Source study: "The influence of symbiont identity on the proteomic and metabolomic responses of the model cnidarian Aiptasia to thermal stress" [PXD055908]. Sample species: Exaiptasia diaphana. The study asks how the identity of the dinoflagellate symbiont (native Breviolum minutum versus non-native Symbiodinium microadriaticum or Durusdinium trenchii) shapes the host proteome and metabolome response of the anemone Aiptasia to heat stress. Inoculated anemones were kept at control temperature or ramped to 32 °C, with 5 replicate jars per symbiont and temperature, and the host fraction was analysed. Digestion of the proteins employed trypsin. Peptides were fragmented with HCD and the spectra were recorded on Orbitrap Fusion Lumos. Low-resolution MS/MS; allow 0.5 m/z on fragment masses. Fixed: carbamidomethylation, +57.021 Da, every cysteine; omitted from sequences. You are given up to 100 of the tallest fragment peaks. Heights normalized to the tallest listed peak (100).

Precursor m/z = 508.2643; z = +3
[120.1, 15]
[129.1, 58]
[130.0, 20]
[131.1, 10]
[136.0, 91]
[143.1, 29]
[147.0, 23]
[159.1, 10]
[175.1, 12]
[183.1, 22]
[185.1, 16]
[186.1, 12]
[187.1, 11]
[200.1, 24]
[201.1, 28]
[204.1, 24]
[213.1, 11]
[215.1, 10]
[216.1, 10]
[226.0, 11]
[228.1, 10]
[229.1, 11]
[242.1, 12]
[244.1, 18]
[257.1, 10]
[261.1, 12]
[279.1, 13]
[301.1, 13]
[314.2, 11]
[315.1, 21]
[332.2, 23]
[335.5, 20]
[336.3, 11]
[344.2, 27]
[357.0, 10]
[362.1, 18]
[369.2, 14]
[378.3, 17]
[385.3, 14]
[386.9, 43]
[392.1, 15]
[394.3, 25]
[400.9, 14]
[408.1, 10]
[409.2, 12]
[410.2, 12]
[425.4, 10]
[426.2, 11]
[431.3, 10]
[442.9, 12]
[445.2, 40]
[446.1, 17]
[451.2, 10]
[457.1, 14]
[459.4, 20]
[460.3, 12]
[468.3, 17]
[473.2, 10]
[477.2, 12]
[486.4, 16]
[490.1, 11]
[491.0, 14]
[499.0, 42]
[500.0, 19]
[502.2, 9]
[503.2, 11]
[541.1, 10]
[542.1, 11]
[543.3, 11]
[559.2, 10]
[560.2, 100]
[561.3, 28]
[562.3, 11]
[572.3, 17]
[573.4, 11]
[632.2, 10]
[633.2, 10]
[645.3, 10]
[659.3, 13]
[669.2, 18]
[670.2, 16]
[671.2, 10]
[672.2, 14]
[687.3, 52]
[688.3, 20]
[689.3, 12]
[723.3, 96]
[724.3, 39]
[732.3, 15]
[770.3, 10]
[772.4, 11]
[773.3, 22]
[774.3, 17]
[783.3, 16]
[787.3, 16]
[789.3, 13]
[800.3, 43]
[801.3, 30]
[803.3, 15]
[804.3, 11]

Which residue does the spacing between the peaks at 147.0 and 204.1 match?
Gap of 57.1 observed, consistent with residue mass 57.0 for glycine (G).

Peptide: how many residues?
Length: 13 residues.

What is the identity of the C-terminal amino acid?
Lysine (K)

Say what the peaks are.
y1+ +K at 147.0, y2+ +G at 204.1, y3+ +Q at 332.2, y4+ +L at 445.2, y5+ +D at 560.2, y6+ +Y at 723.3, y6++ at 362.1, b2+ +KK at 257.1, b5+ +AED at 572.3, b6+ +D at 687.3, b6++ at 344.2, b7+ +L at 800.3, b7++ at 400.9, y3-NH3+ at 315.1, b2++ or y1-H2O+ at 129.1, a2+ or b4++ at 229.1, imm Y at 136.0, y5+ 13C at 561.3, b6+ 13C at 688.3, y6+ 13C at 724.3

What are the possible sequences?
KKAEDDLYDLQGK (confidence 0.99)

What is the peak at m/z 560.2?
At m/z 560.2: y5+, corresponding to the last 5 residues (DLQGK), charge 1+.

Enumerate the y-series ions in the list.
y1, y2, y3, y4, y5 and y6.

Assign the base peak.
The peak at m/z 560.2 is assigned to y5+, which represents the last 5 residues (DLQGK), charge 1+.